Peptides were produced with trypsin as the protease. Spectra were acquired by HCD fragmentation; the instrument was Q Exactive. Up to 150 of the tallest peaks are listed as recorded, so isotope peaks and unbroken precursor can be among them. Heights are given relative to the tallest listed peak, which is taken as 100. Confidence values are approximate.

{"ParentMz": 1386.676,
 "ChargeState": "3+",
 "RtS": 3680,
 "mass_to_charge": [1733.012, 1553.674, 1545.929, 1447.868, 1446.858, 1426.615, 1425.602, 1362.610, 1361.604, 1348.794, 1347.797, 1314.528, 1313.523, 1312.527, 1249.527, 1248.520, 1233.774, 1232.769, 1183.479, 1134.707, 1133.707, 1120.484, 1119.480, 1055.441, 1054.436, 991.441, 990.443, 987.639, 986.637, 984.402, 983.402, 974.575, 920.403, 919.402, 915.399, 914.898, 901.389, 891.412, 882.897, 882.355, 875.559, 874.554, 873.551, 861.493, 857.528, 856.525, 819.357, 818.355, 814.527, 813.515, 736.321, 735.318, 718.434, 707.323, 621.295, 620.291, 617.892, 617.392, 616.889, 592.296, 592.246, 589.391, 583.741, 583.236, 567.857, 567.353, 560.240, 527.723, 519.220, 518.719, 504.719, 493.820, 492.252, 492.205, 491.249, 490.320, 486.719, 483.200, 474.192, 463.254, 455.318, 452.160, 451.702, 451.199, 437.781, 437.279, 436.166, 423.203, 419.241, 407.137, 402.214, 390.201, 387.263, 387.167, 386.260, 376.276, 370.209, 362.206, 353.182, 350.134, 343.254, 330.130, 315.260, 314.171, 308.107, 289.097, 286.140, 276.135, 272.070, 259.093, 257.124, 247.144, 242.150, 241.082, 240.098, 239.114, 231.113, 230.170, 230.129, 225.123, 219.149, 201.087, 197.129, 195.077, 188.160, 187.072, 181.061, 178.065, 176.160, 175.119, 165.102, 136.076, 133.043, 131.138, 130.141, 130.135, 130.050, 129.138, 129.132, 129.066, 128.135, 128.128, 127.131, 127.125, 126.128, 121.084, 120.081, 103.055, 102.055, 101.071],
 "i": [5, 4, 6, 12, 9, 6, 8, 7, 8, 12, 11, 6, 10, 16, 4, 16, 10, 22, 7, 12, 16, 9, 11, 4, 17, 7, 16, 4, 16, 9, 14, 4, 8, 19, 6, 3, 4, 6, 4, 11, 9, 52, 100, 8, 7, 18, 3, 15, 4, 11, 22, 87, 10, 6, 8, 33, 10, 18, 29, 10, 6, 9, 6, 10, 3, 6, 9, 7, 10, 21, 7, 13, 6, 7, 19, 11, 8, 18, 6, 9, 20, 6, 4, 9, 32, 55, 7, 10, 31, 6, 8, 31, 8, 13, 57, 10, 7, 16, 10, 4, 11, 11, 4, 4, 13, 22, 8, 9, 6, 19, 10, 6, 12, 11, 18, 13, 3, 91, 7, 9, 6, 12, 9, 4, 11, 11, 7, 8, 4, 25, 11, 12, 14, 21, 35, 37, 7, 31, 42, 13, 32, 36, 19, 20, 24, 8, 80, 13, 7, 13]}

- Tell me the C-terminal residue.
  R, arginine.

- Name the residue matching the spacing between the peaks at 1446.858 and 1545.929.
  The gap comes to 99.071. The residue that fits is valine (V), residue mass 99.068.

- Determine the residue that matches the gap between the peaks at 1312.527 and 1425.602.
  The spacing comes out at 113.075. That corresponds to leucine or isoleucine (L/I), residue mass 113.084.

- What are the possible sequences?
  (tmt)-C(cam)TEDM(ox)TAEELQQFFC(cam)QYGEVVDVFIPK(tmt)PFR
Confidence in the match: almost certain, 99%
Other possibilities: none in contention

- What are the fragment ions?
  Imm-Q = 101.07; Imm-E = 102.06; Imm-F = 120.08; Imm-F iso1 = 121.08; reporter = 126.13; reporter = 127.13; reporter = 127.13; reporter = 128.13; reporter = 128.14; reporter = 129.13; reporter = 129.14; reporter = 130.14; reporter = 130.14; reporter = 131.14; Imm-C(cam) = 133.04; Imm-Y = 136.08; y1 = 175.12; GE internal = 187.07; AE internal = 201.09; VF-CO internal = 219.15; intact tag = 230.17; EE-H2O internal = 241.08; LQ internal = 242.15; VF internal = 247.14; QQ internal = 257.12; EE internal = 259.09; QF internal = 276.14; GEV internal = 286.14; C(cam)Q internal = 289.10; FC(cam) internal = 308.11; VVD internal = 314.17; AEE internal = 330.13; YGE internal = 350.13; a1 = 362.21; LQQ internal = 370.21; b1 = 390.20; y3-NH3 = 402.21; y3 = 419.24; QFF internal = 423.20; FC(cam)Q internal = 436.17; y5++ = 437.28; y5++ iso1 = 437.78; C(cam)QY internal = 452.16; PK(tmt) internal = 455.32; a2 = 463.25; b2 = 491.25; b2 iso1 = 492.25; y6++ = 493.82; y7++ = 567.35; y7++ iso1 = 567.86; QFFC(cam) internal = 583.24; a3 = 592.30; y8++ = 616.89; y8++ iso1 = 617.39; y8++ iso2 = 617.89; b3 = 620.29; b3 iso1 = 621.30; a4 = 707.32; b4 = 735.32; b4 iso1 = 736.32; b5-CH4SO = 818.36; b5-CH4SO iso1 = 819.36; y5-NH3 = 856.53; y5-NH3 iso1 = 857.53; y5 = 873.55; y5 iso1 = 874.55; y5 iso2 = 875.56; b5 = 882.36; b6-CH4SO = 919.40; b6-CH4SO iso1 = 920.40; b6 = 983.40; b6 iso1 = 984.40; y6 = 986.64; y6 iso1 = 987.64; b7-CH4SO = 990.44; b7-CH4SO iso1 = 991.44; b7 = 1054.44; b7 iso1 = 1055.44; b8-CH4SO = 1119.48; b8-CH4SO iso1 = 1120.48; y7 = 1133.71; y7 iso1 = 1134.71; b8 = 1183.48; y8 = 1232.77; y8 iso1 = 1233.77; b9-CH4SO = 1248.52; b9-CH4SO iso1 = 1249.53; b9 = 1312.53; b9 iso1 = 1313.52; b9 iso2 = 1314.53; y9 = 1347.80; y9 iso1 = 1348.79; b10-CH4SO = 1361.60; b10-CH4SO iso1 = 1362.61; b10 = 1425.60; b10 iso1 = 1426.62; y10 = 1446.86; y10 iso1 = 1447.87; y11 = 1545.93; b11 = 1553.67

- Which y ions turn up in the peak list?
  y1, y3, y5, y6, y7, y8, y9, y10 and y11.

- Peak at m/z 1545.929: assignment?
  Ion: y11. m/z: 1545.929. Corresponds to the last 11 residues (VVDVFIPKPFR), charge 1+.

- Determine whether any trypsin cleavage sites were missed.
  Missed sites: 0.

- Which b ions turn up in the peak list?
  b1, b2, b3, b4, b5, b6, b7, b8, b9, b10 and b11.